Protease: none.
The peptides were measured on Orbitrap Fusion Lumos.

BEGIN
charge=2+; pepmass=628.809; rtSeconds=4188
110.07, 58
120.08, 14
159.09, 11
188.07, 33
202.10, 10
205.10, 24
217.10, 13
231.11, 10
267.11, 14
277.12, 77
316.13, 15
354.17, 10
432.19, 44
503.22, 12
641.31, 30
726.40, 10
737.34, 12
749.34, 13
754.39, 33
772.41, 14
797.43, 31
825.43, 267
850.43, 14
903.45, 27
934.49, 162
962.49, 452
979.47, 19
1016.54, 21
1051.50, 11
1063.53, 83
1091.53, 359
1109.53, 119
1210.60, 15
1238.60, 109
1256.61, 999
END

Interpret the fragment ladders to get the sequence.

A precursor at m/z 628.809 with charge 2+ means a neutral mass of 1255.603 Da.

The y ladder begins at 19.018 (water plus a proton) and is read from the C-terminus:
y? 432.19: +413.17 = a gap (residues unknown)
y? 503.22: +71.03 = A
y? 772.41: +269.19 = a gap, perhaps L/I + R
y? 903.45: +131.04 = M
y? 1016.54: +113.09 = L/I
Interval from the last y ion to the full peptide (MH+): 240.07 = a gap, perhaps C + H

b ladder as read from the N-terminus, with a proton (1.007) as the base:
b? 354.17: +353.16 = a gap (residues unknown)
b? 641.31: +287.14 = a gap, perhaps M + R, or T + W
b? 754.39: +113.08 = L/I
b? 825.43: +71.04 = A
b? 962.49: +137.06 = H
b? 1091.53: +129.04 = E
Whole peptide (MH+, less water) minus the last b ion: 147.07 = F

Given the precursor mass, the b ion at 641.31 and the y ion at 772.41 break bonds that are 156.10 apart: R

What the steps support is [240.07 Da]LMRLAHEF; they leave the rest open. L = Leu or Ile.

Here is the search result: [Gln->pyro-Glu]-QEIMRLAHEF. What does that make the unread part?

Gap 240.07 -> [Gln->pyro-Glu]-QE (240.075)
The whole peptide comes to 1255.602 Da, against 1255.603 measured.

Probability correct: 0.99
Assigned peaks:
- Imm-H, 110.07
- Imm-F, 120.08
- int HE, 267.11
- y2-H2O, 277.12
- b3, 354.17
- y3, 432.19
- y4, 503.22
- b5, 641.31
- a6, 726.40
- b6, 754.39
- y6, 772.41
- a7, 797.43
- b7, 825.43
- y7, 903.45
- a8, 934.49
- b8, 962.49
- y8, 1016.54
- a9, 1063.53
- b9, 1091.53
- precursor, 1256.61